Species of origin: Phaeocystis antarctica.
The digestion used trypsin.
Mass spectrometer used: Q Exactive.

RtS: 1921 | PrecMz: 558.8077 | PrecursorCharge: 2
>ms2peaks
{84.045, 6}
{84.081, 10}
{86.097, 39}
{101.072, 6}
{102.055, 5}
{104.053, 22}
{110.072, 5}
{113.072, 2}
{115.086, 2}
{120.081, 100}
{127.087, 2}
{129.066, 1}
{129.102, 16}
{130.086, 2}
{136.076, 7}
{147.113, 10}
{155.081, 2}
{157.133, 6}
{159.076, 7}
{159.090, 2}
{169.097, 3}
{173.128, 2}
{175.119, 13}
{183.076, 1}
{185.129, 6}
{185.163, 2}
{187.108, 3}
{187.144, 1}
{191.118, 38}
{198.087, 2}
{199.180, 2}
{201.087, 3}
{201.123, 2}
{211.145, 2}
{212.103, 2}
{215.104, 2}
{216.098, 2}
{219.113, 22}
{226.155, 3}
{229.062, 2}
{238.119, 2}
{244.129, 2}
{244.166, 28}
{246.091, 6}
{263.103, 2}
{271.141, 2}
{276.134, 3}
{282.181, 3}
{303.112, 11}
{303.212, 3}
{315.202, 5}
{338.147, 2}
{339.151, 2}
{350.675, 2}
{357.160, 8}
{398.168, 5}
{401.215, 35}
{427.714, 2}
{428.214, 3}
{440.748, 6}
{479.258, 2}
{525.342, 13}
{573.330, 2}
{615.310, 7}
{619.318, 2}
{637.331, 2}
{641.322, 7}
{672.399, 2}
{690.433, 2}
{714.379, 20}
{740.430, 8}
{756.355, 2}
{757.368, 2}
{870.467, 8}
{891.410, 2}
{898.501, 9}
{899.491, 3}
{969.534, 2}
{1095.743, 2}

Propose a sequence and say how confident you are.
FAGTGSAPLAPK, near certain

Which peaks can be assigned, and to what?
147.113 = y1 +K, 244.166 = y2 +P, 315.202 = y3 +A, 525.342 = y5 +PL, 740.430 = y8 +GSA, 898.501 = y10 +GT, 969.534 = y11 +A, 219.113 = b2 +FA, 276.134 = b3 +G, 129.102 = y1-H2O, 130.086 = y1-NH3, 226.155 = y2-H2O, 440.748 = y10-H2O++, 191.118 = a2, 101.072 = internal AG-CO, 129.066 = internal AG, 157.133 = internal LA-CO, 159.076 = internal GT, 169.097 = internal AP, 185.129 = internal LA, 198.087 = internal GTG-H2O, 211.145 = internal PL, 216.098 = internal GTG, 282.181 = internal APL, 84.081 = imm K-NH3, 86.097 = imm L/I, 120.081 = imm F

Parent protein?
AMP-dependent synthetase/ligase domain-containing protein (PANT1444_LOCUS4077, A0A7S0E5H2), residues 45 to 56 (shared; other genes: 1).